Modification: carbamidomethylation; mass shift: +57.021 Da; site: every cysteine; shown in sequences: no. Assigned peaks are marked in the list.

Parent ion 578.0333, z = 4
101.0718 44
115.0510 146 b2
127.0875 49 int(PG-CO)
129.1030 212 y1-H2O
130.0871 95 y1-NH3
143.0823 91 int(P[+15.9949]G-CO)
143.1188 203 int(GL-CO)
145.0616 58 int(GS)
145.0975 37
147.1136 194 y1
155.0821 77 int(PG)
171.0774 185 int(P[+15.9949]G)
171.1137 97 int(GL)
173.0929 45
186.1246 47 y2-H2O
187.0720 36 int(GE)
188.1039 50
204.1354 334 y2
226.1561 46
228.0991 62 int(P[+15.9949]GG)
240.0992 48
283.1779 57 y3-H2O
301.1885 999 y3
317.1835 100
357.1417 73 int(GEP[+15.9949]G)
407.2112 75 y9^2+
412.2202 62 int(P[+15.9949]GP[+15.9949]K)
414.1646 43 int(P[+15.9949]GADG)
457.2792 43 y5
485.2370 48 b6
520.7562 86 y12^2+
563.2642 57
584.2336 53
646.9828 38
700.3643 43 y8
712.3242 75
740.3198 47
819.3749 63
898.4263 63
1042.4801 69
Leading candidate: GGLGSP[+15.9949]GP[+15.9949]KGDKGEP[+15.9949]GGP[+15.9949]GADGVPGK
Posterior probability: 35%
Precursor neutral mass: 2308.104 Da

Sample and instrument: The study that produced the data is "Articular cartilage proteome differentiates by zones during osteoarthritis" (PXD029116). Species of origin: Homo sapiens. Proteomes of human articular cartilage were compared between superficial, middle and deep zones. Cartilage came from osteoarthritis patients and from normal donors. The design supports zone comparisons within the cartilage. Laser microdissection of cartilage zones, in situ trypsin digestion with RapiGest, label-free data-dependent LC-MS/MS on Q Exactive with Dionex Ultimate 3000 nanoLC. Recorded for this sample: material: articular cartilage; extract: superficial zone. The enzyme used for digestion was trypsin. MS/MS acquired on Q Exactive.